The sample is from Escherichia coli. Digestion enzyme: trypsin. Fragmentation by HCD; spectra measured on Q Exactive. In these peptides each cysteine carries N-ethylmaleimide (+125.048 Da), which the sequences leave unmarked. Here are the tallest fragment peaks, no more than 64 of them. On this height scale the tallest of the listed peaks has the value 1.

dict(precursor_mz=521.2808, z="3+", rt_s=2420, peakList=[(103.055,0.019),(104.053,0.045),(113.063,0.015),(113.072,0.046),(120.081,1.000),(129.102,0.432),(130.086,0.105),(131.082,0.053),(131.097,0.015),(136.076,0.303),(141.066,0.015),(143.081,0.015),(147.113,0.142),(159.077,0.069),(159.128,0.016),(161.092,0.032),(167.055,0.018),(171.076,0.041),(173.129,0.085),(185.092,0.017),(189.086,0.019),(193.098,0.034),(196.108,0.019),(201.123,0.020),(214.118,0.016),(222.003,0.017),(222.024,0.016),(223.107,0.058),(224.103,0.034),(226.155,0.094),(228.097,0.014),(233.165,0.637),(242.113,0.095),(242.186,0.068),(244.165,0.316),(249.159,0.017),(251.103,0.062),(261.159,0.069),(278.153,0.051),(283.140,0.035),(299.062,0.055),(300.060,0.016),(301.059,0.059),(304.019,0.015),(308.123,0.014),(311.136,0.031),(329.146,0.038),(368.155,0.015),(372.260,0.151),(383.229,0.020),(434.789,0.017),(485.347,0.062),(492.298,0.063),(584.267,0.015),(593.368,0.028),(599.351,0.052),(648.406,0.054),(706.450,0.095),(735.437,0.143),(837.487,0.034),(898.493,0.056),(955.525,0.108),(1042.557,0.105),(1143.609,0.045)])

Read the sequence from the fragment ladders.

A precursor at m/z 521.2808 with charge 3+ means a neutral mass of 1560.821 Da.

y-ion series, C-terminus onward, starting at 19.018 (water plus a proton):
y1 147.113: +128.095 = K
y2 244.165: +97.052 = P
y3 372.260: +128.095 = K
y4 485.347: +113.087 = L/I
y5 648.406: +163.059 = Y
y6 735.437: +87.031 = S
y7 898.493: +163.056 = Y
y8 955.525: +57.032 = G
y9 1042.557: +87.032 = S
y10 1143.609: +101.052 = T
Delta mass, final y ion to intact peptide (MH+): 418.22 = residues left unassigned

Combined: <418.22>TSGYSYLKPK. These steps give only the mass of each gap. L = Leu or Ile.

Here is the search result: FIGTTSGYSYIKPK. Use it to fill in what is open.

FIGT accounts for the 418.22 gap (calc. 418.222).
Calculated mass 1560.819 Da; observed 1560.821 Da.

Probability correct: 99%
Explained peaks: 147.113 y1; 244.165 y2; 372.260 y3; 485.347 y4; 648.406 y5; 735.437 y6; 898.493 y7; 955.525 y8; 1042.557 y9; 1143.609 y10; 261.159 b2; 129.102 y1-H2O; 130.086 y1-NH3; 226.155 y2-H2O; 233.165 a2; 131.082 GT-CO internal; 141.066 GT-H2O internal; 159.077 GT internal; 161.092 TS-CO internal; 171.076 TS-H2O internal; 189.086 TS internal; 223.107 YS-CO internal; 242.186 IK internal; 251.103 YS internal; 308.123 SGY internal; 120.081 Imm-F; 136.076 Imm-Y